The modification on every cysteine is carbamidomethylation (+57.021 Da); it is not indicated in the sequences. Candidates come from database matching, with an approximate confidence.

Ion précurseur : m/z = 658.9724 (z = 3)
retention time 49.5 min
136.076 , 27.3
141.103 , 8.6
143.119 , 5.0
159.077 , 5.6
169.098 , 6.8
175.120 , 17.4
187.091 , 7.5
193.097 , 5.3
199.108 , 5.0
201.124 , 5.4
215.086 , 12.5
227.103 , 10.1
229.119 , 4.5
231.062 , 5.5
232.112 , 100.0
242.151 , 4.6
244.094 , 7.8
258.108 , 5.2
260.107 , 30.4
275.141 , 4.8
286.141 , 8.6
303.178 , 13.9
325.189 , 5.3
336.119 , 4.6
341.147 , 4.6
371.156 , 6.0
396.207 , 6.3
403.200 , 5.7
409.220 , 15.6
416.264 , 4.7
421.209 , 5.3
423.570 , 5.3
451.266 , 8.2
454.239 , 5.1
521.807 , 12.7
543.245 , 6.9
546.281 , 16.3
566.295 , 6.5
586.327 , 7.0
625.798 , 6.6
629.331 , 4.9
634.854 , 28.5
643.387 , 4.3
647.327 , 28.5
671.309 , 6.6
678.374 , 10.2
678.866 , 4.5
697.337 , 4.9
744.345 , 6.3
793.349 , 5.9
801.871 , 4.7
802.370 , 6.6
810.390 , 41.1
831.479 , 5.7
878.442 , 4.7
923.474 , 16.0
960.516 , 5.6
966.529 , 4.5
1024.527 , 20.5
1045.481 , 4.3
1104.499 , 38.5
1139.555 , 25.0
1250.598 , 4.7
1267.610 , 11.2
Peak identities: 175.120 (y1 +R); 409.220 (y3 +SF); 546.281 (y4 +H); 647.327 (y5 +T); 810.390 (y6 +Y); 923.474 (y7 +L); 1024.527 (y8 +T); 1139.555 (y9 +D); 1267.610 (y10 +Q); 744.345 (y12++ +GY); 801.871 (y13++ +D); 260.107 (b2 +CV); 625.798 (y10-NH3++); 232.112 (a2); 201.124 (internal-ID-CO); 229.119 (internal-ID); 244.094 (internal-QD); 286.141 (internal-IDG); 336.119 (internal-DGY); 136.076 (Y immonium); 802.370 (y13++ M+1)
Ranked matches:
#1 CVIDGYQDTLYTHSFR: secure, 99%
Molecular formula: C87H127N23O28S
Calculated monoisotopic mass: 1973.8942 Da
Precursor error: +0.6 ppm
Backbone bonds with an ion: 12 of 15
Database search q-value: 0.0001

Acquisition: Experimental condition: organism: Arabidopsis thaliana; strain: Columbia; material: submerged culture medium; genotype: wild type; medium: B5 liquid medium with 1% sucrose; extract: Lys-C/trypsin digest. The peptides result from digestion with trypsin. The fragmentation method was HCD, and the measurements were made on Q Exactive.